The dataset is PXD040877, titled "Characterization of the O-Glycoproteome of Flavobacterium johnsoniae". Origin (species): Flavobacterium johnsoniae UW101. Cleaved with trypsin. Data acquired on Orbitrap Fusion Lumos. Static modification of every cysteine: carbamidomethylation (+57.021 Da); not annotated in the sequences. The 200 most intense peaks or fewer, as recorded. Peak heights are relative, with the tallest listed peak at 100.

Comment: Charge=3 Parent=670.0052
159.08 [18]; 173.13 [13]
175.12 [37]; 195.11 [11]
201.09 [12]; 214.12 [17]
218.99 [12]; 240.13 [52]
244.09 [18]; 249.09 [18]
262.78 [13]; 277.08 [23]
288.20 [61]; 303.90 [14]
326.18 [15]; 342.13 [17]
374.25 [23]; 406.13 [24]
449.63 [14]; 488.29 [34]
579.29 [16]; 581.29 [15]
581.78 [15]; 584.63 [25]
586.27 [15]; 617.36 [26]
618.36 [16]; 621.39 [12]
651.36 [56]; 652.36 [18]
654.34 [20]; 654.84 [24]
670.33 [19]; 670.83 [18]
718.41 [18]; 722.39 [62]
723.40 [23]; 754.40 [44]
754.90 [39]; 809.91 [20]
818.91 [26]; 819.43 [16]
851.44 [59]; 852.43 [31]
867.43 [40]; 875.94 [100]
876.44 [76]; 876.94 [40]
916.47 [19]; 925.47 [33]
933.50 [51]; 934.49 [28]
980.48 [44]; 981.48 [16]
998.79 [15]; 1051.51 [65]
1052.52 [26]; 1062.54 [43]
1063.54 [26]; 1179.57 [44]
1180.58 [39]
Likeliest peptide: GTVNESLKQAEEAYNAKR
Estimated confidence: 99%
Elemental formula: C84H138N26O31 | Precursor error: -4.2 ppm | Share of listed intensity explained: 69% | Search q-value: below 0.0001 | Taxon: Flavobacterium johnsoniae | Measured neutral mass: 2006.994 Da | Order taken from the database: G1-T2, S6-L7, A16-K17
Peak assignments:
y1+	175.12
y3+	374.25
y4+	488.29
y5+	651.36
y5++	326.18
y6+	722.39
y7+	851.44
y8+	980.48
y9+	1051.51
y10+	1179.57
y11++	654.34
y13++	754.40
y14++	818.91
y15++	875.94
y16++	925.47
b2+	159.08
b11++	579.29
y10-H2O++	581.29
y10-NH3++	581.78
y14-H2O++	809.91
y15-NH3++	867.43
y16-H2O++	916.47
b3-H2O+	240.13
int(AE)	201.09
int(VN)	214.12
int(NE)	244.09
y5+ 13C	652.36
y11++ 13C	654.84
y6+ 13C	723.40
y13++ 13C	754.90
y7+ 13C	852.43
y15++ 13C	876.44
y15++ 13C2	876.94
y8+ 13C	981.48
y9+ 13C	1052.52
y10+ 13C	1180.58
Apparently also in the isolation window: M[Oxidation]EENTTTLDIR, charge 2, m/z 669.81; its peaks: b2+ 277.08, y2+ 288.20, b3+ 406.13, y5+ 617.36, y6+ 718.41, y8+ 933.50, y9+ 1062.54